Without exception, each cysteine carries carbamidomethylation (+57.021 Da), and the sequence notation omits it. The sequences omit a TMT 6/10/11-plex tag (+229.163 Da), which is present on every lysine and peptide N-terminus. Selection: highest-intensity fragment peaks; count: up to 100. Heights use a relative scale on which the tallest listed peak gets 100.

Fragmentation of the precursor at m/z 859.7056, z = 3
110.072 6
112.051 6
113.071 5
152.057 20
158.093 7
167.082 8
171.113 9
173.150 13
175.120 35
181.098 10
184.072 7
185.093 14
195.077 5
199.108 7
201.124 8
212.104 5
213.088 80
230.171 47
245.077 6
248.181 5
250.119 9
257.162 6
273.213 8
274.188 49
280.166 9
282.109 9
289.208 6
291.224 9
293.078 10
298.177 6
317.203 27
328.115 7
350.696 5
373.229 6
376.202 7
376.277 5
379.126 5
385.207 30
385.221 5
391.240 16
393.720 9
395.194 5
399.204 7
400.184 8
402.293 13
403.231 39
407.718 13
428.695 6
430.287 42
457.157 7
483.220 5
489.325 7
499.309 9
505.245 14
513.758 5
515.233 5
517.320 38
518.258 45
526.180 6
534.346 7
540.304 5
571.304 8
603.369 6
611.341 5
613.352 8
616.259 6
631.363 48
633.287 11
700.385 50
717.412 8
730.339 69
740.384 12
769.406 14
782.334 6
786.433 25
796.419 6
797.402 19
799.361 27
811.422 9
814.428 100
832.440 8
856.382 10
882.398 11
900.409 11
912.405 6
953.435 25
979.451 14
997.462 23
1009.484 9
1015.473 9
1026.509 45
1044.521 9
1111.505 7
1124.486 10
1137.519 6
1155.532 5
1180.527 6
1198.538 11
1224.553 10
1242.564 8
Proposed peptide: SLSNS[Phospho]NPDISGTPTS[Phospho]PDDEVR
Chance of being right: 0.90
Other contenders: none
Modifications: phosphorylation on S5 and phosphorylation on S15; Molecular formula: C96[13C]4H164N27[15N]O47P2; Matched intensity: 64%; Order taken from the database: S5-N6, P7-D8, I9-S15
Fragment annotation:
m/z 175.120: y1
m/z 274.188: y2
m/z 403.231: y3
m/z 518.258: y4
m/z 633.287: y5
m/z 730.339: y6
m/z 317.203: b1
m/z 430.287: b2
m/z 517.320: b3
m/z 631.363: b4
m/z 912.405: b6
m/z 1124.486: b8
m/z 158.093: y1-17
m/z 257.162: y2-17
m/z 385.221: y3-18
m/z 616.259: y5-17
m/z 799.361: y7-98
m/z 400.184: y7-98(2+)
m/z 900.409: y8-98
m/z 997.462: y9-98
m/z 1155.532: y11-98
m/z 1242.564: y12-98
m/z 499.309: b3-18
m/z 613.352: b4-18
m/z 700.385: b5-98
m/z 814.428: b6-98
m/z 1026.509: b8-98
m/z 289.208: a1
m/z 402.293: a2
m/z 489.325: a3
m/z 603.369: a4
m/z 171.113: internal TP-28
m/z 181.098: internal TP-18
m/z 185.093: internal PD-28
m/z 199.108: internal TP
m/z 201.124: internal LS
m/z 212.104: internal NP
m/z 213.088: internal PD
m/z 245.077: internal DE
m/z 328.115: internal PDD
m/z 457.157: internal PDDE
m/z 230.171: whole tag

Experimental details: Biological source: Mus musculus. Conditions of this sample: strain: C57BL/6J; material: pancreatic islets.